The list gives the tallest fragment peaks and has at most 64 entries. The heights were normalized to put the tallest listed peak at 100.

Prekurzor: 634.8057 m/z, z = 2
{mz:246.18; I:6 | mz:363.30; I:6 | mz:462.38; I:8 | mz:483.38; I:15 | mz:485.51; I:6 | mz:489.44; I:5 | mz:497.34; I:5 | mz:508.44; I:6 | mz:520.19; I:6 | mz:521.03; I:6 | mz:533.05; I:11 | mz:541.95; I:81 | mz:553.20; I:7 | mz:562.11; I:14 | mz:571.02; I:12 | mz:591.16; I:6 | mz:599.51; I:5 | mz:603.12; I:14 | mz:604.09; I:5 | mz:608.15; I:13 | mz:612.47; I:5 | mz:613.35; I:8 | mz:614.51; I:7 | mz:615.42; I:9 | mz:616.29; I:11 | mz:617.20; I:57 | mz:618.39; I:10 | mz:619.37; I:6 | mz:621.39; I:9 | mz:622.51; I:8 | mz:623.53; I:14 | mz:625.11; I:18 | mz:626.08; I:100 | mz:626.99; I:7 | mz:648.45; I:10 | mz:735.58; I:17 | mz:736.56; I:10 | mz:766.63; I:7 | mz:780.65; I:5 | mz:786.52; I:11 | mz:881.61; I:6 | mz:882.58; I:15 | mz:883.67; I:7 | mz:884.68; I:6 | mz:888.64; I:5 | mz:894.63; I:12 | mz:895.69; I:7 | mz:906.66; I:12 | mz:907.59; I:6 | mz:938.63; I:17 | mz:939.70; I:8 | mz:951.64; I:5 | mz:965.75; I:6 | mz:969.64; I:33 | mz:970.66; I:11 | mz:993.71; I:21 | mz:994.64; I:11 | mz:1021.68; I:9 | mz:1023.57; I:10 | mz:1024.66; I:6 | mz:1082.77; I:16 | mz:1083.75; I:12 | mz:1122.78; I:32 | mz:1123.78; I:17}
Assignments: 363.30 is y3 | 462.38 is y4 | 648.45 is y6 | 735.58 is y7 | 882.58 is y8 | 969.64 is y9 | 485.51 is y9^2 | 1082.77 is y10 | 541.95 is y10^2 | 621.39 is b6 | 906.66 is b9 | 1021.68 is b10 | 1122.78 is b11 | 951.64 is y9-H2O | 533.05 is y10-H2O^2 | 888.64 is b9-H2O | 626.08 is parent-H2O^2 | 736.56 is y7 iso1 | 883.67 is y8 iso1 | 907.59 is b9 iso1 | 970.66 is y9 iso1 | 1083.75 is y10 iso1 | 1123.78 is b11 iso1
Candidate: SVISM(ox)SGEVDTK, high, 99%
Molecular formula: C51H89N13O22S; Precursor error: +0.2 ppm; Intensity explained: 51%; Bond coverage: 9 of 11; Residues the ladder does not order: S1-V2, G7-E8

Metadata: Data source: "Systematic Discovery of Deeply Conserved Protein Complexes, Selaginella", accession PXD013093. Sample from Selaginella moellendorffii. Conditions of this sample: run type: fraction series; material: green tissue; extract: native protein extract, size exclusion chromatography; fraction: SEC fraction 12. Protease: trypsin. Instrument used: Orbitrap Fusion Lumos. Expect fragment mass errors of up to 0.5 m/z.